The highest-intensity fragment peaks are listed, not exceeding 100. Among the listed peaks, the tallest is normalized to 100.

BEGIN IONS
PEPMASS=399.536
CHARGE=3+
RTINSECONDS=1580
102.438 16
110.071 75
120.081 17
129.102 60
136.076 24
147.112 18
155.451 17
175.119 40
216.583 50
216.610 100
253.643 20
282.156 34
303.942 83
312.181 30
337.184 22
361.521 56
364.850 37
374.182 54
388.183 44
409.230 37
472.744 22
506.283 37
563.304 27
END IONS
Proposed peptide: NPDLGHGPPHR [99%]
Elemental formula: C51H77N19O15
Monoisotopic mass: 1195.5847 Da
Bonds covered: 6 of 10
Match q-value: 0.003
Protein match: Papilin (Papln, Q9EPX2)
Residues: 1010-1020
Species: Mus musculus
Order not fixed by the main ion series: P2-H6
Assignments: imm. H at 110.071; y10 3+ at 361.521; y1 at 175.119; y3 at 409.230; y4 at 506.283; y5 2+ at 282.156; y2 at 312.181; y5 at 563.304; y4 2+ at 253.643

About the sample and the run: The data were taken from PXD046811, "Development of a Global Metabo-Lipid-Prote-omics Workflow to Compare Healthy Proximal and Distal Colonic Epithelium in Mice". In terms of species, the sample is from Mus musculus. Recorded for this sample: genotype: wild type; health: healthy. Protein digestion was performed with trypsin. Fragmentation was carried out by HCD, with Q Exactive HF-X as the instrument.